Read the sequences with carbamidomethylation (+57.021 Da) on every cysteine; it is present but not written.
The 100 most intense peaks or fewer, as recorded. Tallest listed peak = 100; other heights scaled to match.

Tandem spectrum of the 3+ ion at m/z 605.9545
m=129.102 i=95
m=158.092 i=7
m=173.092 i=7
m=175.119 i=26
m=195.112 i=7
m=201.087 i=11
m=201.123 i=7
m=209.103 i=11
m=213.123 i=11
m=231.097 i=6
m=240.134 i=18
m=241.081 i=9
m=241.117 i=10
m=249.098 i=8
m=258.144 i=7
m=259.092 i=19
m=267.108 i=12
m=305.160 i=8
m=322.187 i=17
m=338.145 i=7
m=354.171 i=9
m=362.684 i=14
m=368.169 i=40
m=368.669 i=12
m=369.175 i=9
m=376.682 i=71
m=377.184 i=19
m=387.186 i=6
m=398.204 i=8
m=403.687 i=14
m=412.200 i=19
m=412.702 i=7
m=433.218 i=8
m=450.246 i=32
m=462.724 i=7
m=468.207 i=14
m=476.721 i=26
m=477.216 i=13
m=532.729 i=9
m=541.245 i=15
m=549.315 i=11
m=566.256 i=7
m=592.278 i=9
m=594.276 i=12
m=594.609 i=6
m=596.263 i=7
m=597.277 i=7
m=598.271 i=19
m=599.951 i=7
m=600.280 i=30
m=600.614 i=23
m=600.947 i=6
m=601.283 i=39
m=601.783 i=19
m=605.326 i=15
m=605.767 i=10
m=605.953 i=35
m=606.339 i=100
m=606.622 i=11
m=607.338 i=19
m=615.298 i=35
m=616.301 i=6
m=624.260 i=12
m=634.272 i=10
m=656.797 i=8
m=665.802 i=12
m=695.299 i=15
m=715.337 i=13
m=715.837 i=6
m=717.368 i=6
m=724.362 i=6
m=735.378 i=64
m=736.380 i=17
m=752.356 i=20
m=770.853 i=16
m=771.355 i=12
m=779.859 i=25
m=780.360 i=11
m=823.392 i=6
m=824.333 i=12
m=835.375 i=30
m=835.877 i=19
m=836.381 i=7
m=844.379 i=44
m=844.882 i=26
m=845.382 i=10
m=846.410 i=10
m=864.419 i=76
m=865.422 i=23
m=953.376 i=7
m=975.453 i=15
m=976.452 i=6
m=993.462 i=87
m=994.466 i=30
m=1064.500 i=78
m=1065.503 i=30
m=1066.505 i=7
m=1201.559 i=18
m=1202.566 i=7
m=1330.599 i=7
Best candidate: KEEVEHAEEEGVQFR
Assignment confidence: 99%
Modified residues: none; Formula: C77H118N22O29; Calculated mass: 1814.8435 Da; Precursor mass error: -1.0 ppm; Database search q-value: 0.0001; Observed mass: 1814.842 Da; Order taken from the database: E10-G11
Assignments:
175.12 y1
322.19 y2
450.25 y3
549.32 y4
735.38 y6
864.42 y7
993.46 y8
1064.50 y9
1201.56 y10
601.28 y10++
1330.60 y11
665.80 y11++
715.34 y12++
779.86 y13++
844.38 y14++
258.14 b2
387.19 b3
615.30 b5
752.36 b6
376.68 b6++
823.39 b7
412.20 b7++
476.72 b8++
541.25 b9++
634.27 b11++
158.09 y1-NH3
305.16 y2-NH3
433.22 y3-NH3
717.37 y6-H2O
846.41 y7-H2O
975.45 y8-H2O
592.28 y10-H2O++
656.80 y11-H2O++
770.85 y13-H2O++
835.38 y14-H2O++
240.13 b2-H2O
241.12 b2-NH3
598.27 b5-NH3
368.17 b6-NH3++
403.69 b7-NH3++
468.21 b8-NH3++
532.73 b9-NH3++
724.36 a6
599.95 precursor-H2O+++
600.28 precursor-NH3+++
605.95 precursor+++
173.09 internal AE-CO
201.09 internal AE
209.10 internal HA
231.10 internal EE-CO
241.08 internal EE-H2O
249.10 internal EH-H2O
259.09 internal EE
267.11 internal EH
338.15 internal EHA
368.67 b6-NH3++ iso1
377.18 b6++ iso1
412.70 b7++ iso1
600.61 precursor-NH3+++ iso1
600.95 precursor-NH3+++ iso2
601.78 y10++ iso1
616.30 b5 iso1
715.84 y12++ iso1
736.38 y6 iso1
771.36 y13-H2O++ iso1
780.36 y13++ iso1
835.88 y14-H2O++ iso1
836.38 y14-H2O++ iso2
844.88 y14++ iso1
845.38 y14++ iso2
865.42 y7 iso1
976.45 y8-H2O iso1
994.47 y8 iso1
1065.50 y9 iso1
1066.51 y9 iso2
1202.57 y10 iso1

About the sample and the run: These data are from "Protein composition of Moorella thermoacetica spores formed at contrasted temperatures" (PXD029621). Sample: Moorella thermoacetica ATCC 39073. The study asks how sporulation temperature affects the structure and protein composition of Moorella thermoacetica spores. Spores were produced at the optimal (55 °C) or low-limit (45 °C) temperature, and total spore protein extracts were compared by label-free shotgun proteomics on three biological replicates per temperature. Sample details: strain: ATCC 39073; material: spores; treatment: sporulation at 55 °C; medium: meat liver agar; extract: total spore protein extract. The digesting enzyme was trypsin. Mass spectrometer: Exactive Plus. Fragmentation method: HCD.